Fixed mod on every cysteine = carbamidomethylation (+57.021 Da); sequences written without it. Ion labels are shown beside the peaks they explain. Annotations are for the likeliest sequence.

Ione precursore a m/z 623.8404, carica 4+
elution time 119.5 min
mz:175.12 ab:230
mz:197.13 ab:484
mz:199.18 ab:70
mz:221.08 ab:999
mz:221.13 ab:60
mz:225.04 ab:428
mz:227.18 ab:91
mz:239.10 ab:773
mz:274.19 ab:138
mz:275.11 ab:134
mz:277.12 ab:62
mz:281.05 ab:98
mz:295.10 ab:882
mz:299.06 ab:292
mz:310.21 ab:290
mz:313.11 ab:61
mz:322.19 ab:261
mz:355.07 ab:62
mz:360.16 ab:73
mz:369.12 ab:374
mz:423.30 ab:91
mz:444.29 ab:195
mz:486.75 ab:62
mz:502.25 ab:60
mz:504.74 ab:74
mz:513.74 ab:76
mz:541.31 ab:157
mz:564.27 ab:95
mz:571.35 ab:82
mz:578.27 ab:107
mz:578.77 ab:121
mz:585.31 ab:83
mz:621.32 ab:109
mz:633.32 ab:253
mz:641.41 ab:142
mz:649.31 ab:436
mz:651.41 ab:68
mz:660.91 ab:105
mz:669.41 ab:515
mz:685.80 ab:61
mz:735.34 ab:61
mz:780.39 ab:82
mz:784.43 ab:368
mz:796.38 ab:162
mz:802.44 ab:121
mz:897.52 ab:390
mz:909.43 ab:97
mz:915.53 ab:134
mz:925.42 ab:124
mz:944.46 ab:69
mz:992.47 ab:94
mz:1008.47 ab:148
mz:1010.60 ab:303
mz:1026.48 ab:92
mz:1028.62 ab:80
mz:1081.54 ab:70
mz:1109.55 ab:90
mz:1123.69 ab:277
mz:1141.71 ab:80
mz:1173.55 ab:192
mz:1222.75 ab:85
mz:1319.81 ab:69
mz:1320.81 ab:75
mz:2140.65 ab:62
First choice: not identified
Observed mass: 2491.332 Da

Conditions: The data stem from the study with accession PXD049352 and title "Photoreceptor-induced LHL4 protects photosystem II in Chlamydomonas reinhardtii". The sample originates from Chlamydomonas reinhardtii. For digestion, trypsin was used. The experiment used Orbitrap Exploris 480 as its mass spectrometer.